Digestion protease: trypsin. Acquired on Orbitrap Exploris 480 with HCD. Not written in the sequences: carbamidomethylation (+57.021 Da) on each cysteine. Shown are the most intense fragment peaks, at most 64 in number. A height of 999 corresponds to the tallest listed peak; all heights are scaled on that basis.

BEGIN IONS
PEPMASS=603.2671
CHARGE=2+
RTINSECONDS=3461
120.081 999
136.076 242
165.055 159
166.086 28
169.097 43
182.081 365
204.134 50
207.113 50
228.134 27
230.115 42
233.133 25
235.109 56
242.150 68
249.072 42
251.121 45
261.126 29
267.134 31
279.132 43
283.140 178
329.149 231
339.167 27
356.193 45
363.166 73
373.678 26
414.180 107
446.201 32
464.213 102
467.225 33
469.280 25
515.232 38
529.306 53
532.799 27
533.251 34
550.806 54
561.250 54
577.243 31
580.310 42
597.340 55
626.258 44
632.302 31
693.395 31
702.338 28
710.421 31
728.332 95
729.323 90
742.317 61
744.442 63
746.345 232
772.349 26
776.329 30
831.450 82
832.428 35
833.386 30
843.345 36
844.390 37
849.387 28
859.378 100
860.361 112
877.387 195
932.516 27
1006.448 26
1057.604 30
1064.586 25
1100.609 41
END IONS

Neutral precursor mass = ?
The expression (m/z − 1.00728) × 2 evaluates to 1204.520 Da.

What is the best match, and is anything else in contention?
{"YAQTPANMFY": "99%"}

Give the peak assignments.
y1 (182.081), y2 (329.149), y6 (742.317), b2 (235.109), b3 (363.166), b4 (464.213), b6 (632.302), b7 (746.345), b8 (877.387), b4-18 (446.201), b7-18 (728.332), b7-17 (729.323), b8-18 (859.378), b8-17 (860.361), b9-18 (1006.448), a2 (207.113), a8 (849.387), internal PA (169.097), internal QT (230.115), internal PAN (283.140), internal PANM (414.180), internal PANMF (561.250), Imm-F (120.081), Imm-Y (136.076)